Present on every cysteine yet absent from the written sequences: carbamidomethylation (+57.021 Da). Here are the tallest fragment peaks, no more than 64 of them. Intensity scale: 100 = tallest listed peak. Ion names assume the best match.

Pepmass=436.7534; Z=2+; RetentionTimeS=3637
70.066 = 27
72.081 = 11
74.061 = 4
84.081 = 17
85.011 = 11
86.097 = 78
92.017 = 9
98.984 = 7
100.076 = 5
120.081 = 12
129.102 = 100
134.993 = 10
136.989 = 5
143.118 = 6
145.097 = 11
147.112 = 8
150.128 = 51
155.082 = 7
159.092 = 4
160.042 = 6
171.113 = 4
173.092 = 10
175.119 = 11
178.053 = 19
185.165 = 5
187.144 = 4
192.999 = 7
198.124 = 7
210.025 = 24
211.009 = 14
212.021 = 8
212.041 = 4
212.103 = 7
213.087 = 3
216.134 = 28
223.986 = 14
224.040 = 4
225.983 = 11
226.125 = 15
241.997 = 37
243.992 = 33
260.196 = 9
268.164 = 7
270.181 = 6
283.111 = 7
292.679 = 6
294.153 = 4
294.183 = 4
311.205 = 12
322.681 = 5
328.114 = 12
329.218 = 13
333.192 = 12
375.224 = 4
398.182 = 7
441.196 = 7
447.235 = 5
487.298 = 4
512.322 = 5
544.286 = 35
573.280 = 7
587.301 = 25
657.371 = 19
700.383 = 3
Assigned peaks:
| m/z | ion |
|---|---|
| 147.112 | y1 |
| 333.192 | y2 |
| 447.235 | y3 |
| 544.286 | y4 |
| 657.371 | y5 |
| 216.134 | b2 |
| 329.218 | b3 |
| 129.102 | y1-H2O |
| 198.124 | b2-H2O |
| 311.205 | b3-H2O |
| 398.182 | PNW internal |
| 70.066 | imm P |
| 84.081 | imm K-NH3 |
| 86.097 | imm L/I |
| 159.092 | imm W |
Possible identities:
  SKLPNWK, 99%
Molecular formula: C41H65N11O10
Theoretical neutral mass: 871.4916 Da
Bonds covered: 5 of 6
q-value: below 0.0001
Stretches of unproven order: S1-K2

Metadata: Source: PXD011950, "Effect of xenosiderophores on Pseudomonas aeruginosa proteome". This sample is of Pseudomonas aeruginosa PAO1 origin. The study asks how Pseudomonas aeruginosa changes its proteome when it senses siderophores made by other microbes (xenosiderophores). PAO1 was grown under iron starvation with or without different xenosiderophores, and cell lysates were analysed by shotgun proteomics in biological triplicates. Conditions of this sample: strain: PAO1; material: cell lysate; medium: iron-starvation medium. Cleaved with trypsin. MS instrument: Q Exactive.